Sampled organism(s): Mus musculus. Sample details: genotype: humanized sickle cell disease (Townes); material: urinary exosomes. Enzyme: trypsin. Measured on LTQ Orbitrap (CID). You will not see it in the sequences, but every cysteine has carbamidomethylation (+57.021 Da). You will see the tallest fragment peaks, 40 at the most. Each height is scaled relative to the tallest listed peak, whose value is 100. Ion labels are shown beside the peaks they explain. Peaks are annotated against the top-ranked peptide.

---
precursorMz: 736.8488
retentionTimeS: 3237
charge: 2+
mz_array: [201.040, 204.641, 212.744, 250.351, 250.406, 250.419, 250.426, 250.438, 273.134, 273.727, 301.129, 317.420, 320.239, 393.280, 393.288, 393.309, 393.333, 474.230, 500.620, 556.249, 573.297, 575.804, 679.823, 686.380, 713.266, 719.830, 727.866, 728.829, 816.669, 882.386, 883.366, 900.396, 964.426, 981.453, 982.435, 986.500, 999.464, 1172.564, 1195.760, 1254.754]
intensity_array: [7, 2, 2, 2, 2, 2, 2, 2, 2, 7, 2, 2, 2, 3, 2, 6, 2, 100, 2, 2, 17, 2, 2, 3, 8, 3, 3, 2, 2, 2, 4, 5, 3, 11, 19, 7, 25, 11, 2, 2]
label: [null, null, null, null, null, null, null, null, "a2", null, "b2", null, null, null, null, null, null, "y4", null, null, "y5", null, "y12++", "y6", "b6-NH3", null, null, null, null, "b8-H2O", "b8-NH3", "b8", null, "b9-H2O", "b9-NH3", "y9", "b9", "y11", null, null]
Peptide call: NWGEGWGLVPSDR
P(correct): 0.99
Not ruled out: none
Molecular formula: C66H93N19O20; Calculated monoisotopic mass: 1471.6844 Da; Mass error: -0.9 ppm; Bonds covered: 6 of 12; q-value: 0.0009; Order not fixed by the main ion series: G3-E4, G5-G7, P10-R13